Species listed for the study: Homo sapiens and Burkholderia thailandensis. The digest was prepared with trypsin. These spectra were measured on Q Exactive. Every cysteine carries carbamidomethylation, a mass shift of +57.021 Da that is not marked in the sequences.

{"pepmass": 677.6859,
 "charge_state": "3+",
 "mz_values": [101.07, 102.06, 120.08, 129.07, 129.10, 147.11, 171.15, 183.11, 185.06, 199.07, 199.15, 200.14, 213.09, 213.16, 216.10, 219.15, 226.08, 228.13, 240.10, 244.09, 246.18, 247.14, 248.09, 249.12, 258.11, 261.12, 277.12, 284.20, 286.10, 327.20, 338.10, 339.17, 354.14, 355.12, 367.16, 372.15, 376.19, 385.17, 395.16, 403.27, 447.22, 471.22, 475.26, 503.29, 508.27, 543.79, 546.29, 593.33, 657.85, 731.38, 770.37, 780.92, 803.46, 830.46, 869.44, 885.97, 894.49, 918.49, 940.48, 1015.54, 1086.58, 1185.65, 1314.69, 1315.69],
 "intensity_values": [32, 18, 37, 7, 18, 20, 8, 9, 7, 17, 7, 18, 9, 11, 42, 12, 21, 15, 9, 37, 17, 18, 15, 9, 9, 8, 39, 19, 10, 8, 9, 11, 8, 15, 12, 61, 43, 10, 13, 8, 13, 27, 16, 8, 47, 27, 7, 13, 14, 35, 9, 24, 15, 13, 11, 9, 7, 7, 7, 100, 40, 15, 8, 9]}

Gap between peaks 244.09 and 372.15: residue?
A gap of 128.06 fits glutamine (Q), residue mass 128.06.

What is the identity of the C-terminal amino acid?
Lysine (K)

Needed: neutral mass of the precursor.
That works out to 2030.036 Da: (m/z − 1.00728) × 3.

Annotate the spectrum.
147.11 y1 +K
246.18 y2 +V
503.29 y4 +QE
803.46 y7 +ATK
918.49 y8 +D
1015.54 y9 +P
508.27 y9^2
1086.58 y10 +A
543.79 y10^2
1185.65 y11 +V
593.33 y11^2
1314.69 y12 +E
657.85 y12^2
731.38 y13^2 +F
780.92 y14^2 +V
830.46 y15^2 +V
894.49 y16^2 +Q
244.09 b2 +NE
372.15 b3 +Q
471.22 b4 +V
129.10 y1-H2O
885.97 y16-NH3^2
226.08 b2-H2O
354.14 b3-H2O
355.12 b3-NH3
216.10 a2
171.15 internal-VV-CO
199.15 internal-VV
200.14 internal-QV-CO
213.09 internal-PD
219.15 internal-VF-CO
228.13 internal-QV
240.10 internal-EQ-H2O
247.14 internal-VF
249.12 internal-FE-CO
258.11 internal-EQ
277.12 internal-FE
327.20 internal-QVV
376.19 internal-VFE
385.17 internal-PDAT
475.26 internal-VVFE
101.07 imm Q
102.06 imm E
120.08 imm F
1315.69 y12 iso1

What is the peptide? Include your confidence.
NEQVVFEVAPDATKQEVK (prob. 99%)

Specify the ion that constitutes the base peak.
You are looking at y9 at m/z 1015.54, which corresponds to the last 9 residues (PDATKQEVK), charge 1+.

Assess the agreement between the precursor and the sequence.
Theory gives m/z 677.6846; the error is then +1.9 ppm.